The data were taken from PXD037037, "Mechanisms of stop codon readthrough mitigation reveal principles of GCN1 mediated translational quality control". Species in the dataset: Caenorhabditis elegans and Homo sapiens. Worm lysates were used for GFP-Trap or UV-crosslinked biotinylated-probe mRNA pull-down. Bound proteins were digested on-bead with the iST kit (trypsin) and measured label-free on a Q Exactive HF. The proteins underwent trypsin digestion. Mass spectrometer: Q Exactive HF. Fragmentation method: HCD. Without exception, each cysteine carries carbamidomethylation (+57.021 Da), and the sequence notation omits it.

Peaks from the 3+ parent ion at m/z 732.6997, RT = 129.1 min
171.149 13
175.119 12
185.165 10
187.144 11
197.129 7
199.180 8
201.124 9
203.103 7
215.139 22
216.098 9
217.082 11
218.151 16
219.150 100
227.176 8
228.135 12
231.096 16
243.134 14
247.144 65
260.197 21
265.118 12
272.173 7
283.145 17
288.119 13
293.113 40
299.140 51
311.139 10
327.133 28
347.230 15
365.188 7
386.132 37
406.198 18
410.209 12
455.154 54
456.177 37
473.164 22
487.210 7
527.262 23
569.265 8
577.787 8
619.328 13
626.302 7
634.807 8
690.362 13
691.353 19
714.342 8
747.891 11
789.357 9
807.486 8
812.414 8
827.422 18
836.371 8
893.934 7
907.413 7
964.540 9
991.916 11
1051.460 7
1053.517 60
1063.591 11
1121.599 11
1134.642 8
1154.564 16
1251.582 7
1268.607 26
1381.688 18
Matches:
1. VFYYEILNTPEHACQLAK (99%)
Elemental formula: C101H150N24O29S | Precursor error: +2.3 ppm | Explained intensity: 66% | Backbone bonds with an ion: 12 of 17 | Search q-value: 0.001 | Species: Caenorhabditis elegans | Observed mass: 2195.077 Da | Termini: one end was not made by the enzyme | Stretches of unproven order: V1-F2, P10-E11, C14-L16, A17-K18
Labelled peaks:
171.149 13 unknown
175.119 12 unknown
185.165 10 unknown
187.144 11 unknown
197.129 7 unknown
199.180 8 int. IL-CO
201.124 9 y2-NH3
203.103 7 unknown
215.139 22 int. EI-CO
216.098 9 int. NT
217.082 11 unknown
218.151 16 y2
219.150 100 a2
227.176 8 int. IL
228.135 12 int. LN
231.096 16 unknown
243.134 14 int. EI
247.144 65 b2
260.197 21 unknown
265.118 12 int. YE-CO
272.173 7 unknown
283.145 17 int. FY-CO
288.119 13 unknown
293.113 40 int. YE
299.140 51 int. YY-CO
311.139 10 int. FY
327.133 28 int. YY
347.230 15 unknown
365.188 7 unknown
386.132 37 unknown
406.198 18 int. YEI
410.209 12 b3
455.154 54 unknown
456.177 37 int. YYE
473.164 22 unknown
487.210 7 unknown
527.262 23 y9^2
569.265 8 int. YYEI
577.787 8 y10^2
619.328 13 y5
626.302 7 unknown
634.807 8 y11^2
690.362 13 y6
691.353 19 y12^2
714.342 8 unknown
747.891 11 y13^2
789.357 9 unknown
807.486 8 unknown
812.414 8 y14^2
827.422 18 y7
836.371 8 unknown
893.934 7 unknown
907.413 7 unknown
964.540 9 unknown
991.916 11 unknown
1051.460 7 unknown
1053.517 60 y9
1063.591 11 unknown
1121.599 11 unknown
1134.642 8 unknown
1154.564 16 y10
1251.582 7 y11-NH3
1268.607 26 y11
1381.688 18 y12